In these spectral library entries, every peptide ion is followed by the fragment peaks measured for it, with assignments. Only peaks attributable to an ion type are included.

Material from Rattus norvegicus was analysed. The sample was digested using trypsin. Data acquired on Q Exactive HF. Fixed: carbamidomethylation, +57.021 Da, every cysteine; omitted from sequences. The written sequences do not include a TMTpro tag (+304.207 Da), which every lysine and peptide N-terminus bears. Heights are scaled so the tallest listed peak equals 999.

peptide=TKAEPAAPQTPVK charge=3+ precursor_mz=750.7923
198.1237 29 PQ-CO internal
226.1186 166 PQ internal
305.2144 69 whole tag
327.1664 125 PQT internal
406.2618 28 b1+
451.3199 339 y1+
550.3884 87 y2+
647.4413 983 y3+
730.4792 54 y4-H2O+
748.4897 339 y4+
838.5645 39 b2+
859.5289 28 y5-NH3+
876.5508 32 y5+
909.6006 107 b3+
955.5896 38 y6-H2O+
973.6012 473 y6+
1010.6497 104 a4+
1038.6440 730 b4+
1044.6406 48 y7+
1135.6971 127 b5+
1178.7415 138 a6+
1206.7351 758 b6+
1212.7278 119 y9+
1277.7716 999 b7+
1585.9165 28 b10-H2O+
1603.9301 96 b10+
Confidence: 0.99